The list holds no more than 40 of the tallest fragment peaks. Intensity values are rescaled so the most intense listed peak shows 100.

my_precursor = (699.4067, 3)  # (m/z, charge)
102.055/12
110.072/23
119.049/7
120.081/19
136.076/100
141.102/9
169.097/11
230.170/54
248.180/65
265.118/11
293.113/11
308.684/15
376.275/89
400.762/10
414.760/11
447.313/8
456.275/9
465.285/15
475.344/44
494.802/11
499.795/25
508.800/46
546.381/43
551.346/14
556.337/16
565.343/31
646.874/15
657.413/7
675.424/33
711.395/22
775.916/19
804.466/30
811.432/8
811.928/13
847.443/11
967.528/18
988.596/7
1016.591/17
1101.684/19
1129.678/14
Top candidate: (tmt)-RTEVLTSLYEEAVK(tmt) - confident, 99%
Modified residues: a TMT 6/10/11-plex tag on the N-terminus and a TMT 6/10/11-plex tag on K14 | Formula: C88[13C]8H160N20[15N]2O29 | Bond coverage: 10 of 13 | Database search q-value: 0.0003 | Observed mass: 2095.198 Da
Peak assignments: 376.275 [y1]; 475.344 [y2]; 546.381 [y3]; 675.424 [y4]; 804.466 [y5]; 967.528 [y6]; 308.684 [b3^2]; 414.760 [b5^2]; 465.285 [b6^2]; 1016.591 [b7]; 508.800 [b7^2]; 1129.678 [b8]; 565.343 [b8^2]; 646.874 [b9^2]; 711.395 [b10^2]; 775.916 [b11^2]; 811.432 [b12^2]; 657.413 [y4-18]; 456.275 [b6-18^2]; 499.795 [b7-18^2]; 556.337 [b8-18^2]; 988.596 [a7]; 1101.684 [a8]; 265.118 [int(YE-28)]; 293.113 [int(YE)]; 102.055 [E immonium]; 136.076 [Y immonium]; 230.170 [intact tag]; 811.928 [b12^2+i]

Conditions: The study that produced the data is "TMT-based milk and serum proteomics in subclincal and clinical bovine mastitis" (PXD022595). This one is from Bos taurus. Recorded for this sample: material: serum. Digestion: trypsin. Acquisition instrument: Q Exactive.